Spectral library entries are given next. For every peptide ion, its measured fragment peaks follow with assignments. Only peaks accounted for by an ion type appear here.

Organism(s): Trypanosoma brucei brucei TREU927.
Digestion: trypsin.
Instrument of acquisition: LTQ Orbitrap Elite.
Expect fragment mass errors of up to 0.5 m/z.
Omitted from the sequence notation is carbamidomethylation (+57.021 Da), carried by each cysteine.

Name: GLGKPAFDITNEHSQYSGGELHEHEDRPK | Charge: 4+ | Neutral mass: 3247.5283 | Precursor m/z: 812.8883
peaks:
515.3,97[y4] 769.6,999[b8-NH3] 781.3,500[y6]
782.4,253[y6 M+1] 786.3,203[b8] 827.6,110[y14^2]
923.4,136[b17^2] 935.2,494[y16^2] 1125.2,122[y19^2]
Confidence in the match: 99%

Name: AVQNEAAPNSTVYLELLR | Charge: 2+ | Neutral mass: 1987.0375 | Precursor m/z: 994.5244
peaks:
401.4,20[y3] 530.3,38[y4] 542.3,44[b5]
596.4,35[b6-NH3] 613.4,37[b6] 643.5,34[y5]
666.5,24[b7-H2O] 667.4,135[b7-NH3] 668.4,12[b7-NH3 M+1]
684.4,106[b7] 806.6,107[y6] 807.6,13[y6 M+1]
900.7,36[y16-H2O^2] 905.6,30[y7] 909.6,26[y16^2]
982.6,11[b10] 1006.8,24[y8] 1093.6,28[y9]
1182.7,23[b12] 1287.8,28[y11-NH3] 1304.8,999[y11]
1305.9,148[y11 M+1] 1375.8,239[y12] 1376.9,38[y12 M+1]
1447.0,123[y13] 1447.9,29[y13 M+1] 1458.9,25[b14]
1587.9,22[b15] 1690.0,20[y15] 1814.0,17[b17]
Confidence in the match: 99%